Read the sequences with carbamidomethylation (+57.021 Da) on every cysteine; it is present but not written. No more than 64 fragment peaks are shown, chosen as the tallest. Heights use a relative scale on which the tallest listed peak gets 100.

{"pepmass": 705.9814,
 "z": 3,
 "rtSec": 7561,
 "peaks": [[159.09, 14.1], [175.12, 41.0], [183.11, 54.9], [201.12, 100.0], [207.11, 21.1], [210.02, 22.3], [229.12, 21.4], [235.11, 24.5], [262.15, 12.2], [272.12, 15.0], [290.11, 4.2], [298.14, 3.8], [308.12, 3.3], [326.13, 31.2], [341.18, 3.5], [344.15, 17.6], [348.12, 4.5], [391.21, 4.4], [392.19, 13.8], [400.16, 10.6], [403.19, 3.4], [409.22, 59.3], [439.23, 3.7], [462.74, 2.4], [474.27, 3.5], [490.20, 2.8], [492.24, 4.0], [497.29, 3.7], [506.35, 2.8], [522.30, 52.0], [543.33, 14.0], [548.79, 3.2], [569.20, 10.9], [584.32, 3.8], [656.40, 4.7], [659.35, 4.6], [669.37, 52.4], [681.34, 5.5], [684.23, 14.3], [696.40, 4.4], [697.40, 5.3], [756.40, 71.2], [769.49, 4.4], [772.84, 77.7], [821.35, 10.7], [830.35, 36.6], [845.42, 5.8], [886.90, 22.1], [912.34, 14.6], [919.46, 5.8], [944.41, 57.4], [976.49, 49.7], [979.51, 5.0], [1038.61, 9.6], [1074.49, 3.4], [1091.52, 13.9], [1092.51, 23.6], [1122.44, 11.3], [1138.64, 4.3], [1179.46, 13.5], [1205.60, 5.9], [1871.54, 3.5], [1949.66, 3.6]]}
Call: EVDLDGTCLDGYSFIFSR plus a sodium ion in place of a proton (+21.982 Da), site not determined (90%)
Measured neutral mass: 2114.922 Da
Identified fragments:
mz,ion
201.12,a2
756.40,y6
409.22,y3
944.41,y16^2+
669.37,y5
522.30,y4
976.49,y8
175.12,y1
830.35,y14^2+
326.13,b3-18
235.11,int(SF)
886.90,y15^2+
229.12,b2
207.11,int(SF-28)
344.15,b3
912.34,b8
1091.52,y9
392.19,y3-17
1179.46,b11-18
262.15,y2
1122.44,b10-18
821.35,y14-18^2+
919.46,y7
391.21,y3-18
290.11,int(GYS-18)
439.23,b4-18
1074.49,y9-17
308.12,int(GYS)

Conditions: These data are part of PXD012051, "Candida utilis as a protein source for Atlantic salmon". Sample from Salmo salar. Experimental condition: material: blood plasma. The protease here was trypsin. These spectra were measured on Q Exactive.